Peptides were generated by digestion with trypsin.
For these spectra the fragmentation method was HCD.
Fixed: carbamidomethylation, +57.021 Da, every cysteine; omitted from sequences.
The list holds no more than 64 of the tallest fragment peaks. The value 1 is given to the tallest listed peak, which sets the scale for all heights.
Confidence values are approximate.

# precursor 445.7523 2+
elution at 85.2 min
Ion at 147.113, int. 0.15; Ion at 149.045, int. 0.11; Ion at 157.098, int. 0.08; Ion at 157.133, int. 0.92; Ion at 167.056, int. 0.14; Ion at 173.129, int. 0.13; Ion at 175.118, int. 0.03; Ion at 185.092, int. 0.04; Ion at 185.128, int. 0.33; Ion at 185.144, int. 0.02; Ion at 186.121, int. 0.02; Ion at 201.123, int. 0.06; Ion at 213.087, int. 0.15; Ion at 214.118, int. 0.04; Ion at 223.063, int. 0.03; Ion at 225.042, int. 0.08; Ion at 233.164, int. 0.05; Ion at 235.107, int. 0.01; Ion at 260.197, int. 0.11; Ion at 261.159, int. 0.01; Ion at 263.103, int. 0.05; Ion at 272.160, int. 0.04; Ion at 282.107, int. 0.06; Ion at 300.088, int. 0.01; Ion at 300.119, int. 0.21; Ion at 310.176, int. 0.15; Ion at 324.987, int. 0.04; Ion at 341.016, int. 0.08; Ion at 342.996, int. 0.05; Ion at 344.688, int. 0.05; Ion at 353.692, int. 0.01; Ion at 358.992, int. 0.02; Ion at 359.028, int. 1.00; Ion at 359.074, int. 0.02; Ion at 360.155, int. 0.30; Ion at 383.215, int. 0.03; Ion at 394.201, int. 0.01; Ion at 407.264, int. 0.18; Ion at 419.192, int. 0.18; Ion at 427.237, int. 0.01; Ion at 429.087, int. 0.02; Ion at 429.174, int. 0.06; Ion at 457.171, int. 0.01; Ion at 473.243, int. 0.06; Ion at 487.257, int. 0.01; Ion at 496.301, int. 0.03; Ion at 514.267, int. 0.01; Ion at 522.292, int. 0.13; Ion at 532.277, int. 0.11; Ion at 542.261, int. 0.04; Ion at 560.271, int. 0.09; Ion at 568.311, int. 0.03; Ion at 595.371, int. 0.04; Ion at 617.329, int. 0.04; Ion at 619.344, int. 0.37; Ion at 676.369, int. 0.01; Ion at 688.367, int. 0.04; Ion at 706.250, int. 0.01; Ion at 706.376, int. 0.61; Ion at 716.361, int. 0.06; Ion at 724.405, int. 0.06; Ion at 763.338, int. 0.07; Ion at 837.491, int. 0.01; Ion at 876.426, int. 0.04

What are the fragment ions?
[(147.113, "y1 +K"), (260.197, "y2 +I"), (407.264, "y3 +F"), (522.292, "y4 +D"), (619.344, "y5 +P"), (310.176, "y5^2"), (706.376, "y6 +S"), (353.692, "y6^2"), (185.128, "b2 +AL"), (272.160, "b3 +S"), (688.367, "y6-H2O"), (344.688, "y6-H2O^2"), (157.133, "a2"), (157.098, "internal SP-CO"), (173.129, "internal LS-CO"), (185.092, "internal SP"), (201.123, "internal LS"), (213.087, "internal PD"), (233.164, "internal FI-CO"), (235.107, "internal DF-CO"), (261.159, "internal FI"), (263.103, "internal DF"), (282.107, "internal SPD-H2O"), (300.119, "internal SPD"), (360.155, "internal PDF"), (473.243, "internal PDFI")]

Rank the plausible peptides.
ALSPDFIK
Probability correct: 99%
Lower-ranked matches: none found

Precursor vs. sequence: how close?
Theory gives m/z 445.7527; the error is then -1.0 ppm.